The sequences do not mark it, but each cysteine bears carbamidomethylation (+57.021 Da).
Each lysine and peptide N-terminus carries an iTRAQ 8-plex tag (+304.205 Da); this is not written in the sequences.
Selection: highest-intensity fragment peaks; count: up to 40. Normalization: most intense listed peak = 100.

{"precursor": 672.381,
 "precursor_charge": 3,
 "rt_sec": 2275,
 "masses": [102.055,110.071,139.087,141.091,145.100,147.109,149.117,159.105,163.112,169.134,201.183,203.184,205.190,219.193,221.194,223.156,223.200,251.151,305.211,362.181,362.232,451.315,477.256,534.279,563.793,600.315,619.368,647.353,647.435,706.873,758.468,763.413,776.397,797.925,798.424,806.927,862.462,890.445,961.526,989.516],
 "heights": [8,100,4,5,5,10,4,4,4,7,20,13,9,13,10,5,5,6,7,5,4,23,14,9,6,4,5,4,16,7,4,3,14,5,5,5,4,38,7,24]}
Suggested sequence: GDGLENVHLEPVK (near certain, 99%)
PTMs: only the fixed ones
Calculated monoisotopic mass: 2014.1309 Da
Matched intensity: 62%
Bonds covered: 9 of 12
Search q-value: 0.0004
Residues whose order the peaks leave open: L4-E5, L9-E10, P11-V12
Peaks accounted for: 102.055 Imm-E, 110.071 Imm-H, 305.211 whole tag, 362.232 b(1), 451.315 y(1), 477.256 b(2), 534.279 b(3), 563.793 b(8) 2+, 647.435 y(3), 758.468 y(4)-H2O, 776.397 b(5), 890.445 b(6), 961.526 a(7), 989.516 b(7)

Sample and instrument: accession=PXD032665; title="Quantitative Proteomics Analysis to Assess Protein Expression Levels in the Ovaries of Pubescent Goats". This sample is of Capra hircus origin. Experimental condition: strain: Anhui white goat; material: ovary; itraq mix: prepubertal and pubertal ovaries. Proteins were digested with trypsin. MS instrument: Q Exactive HF.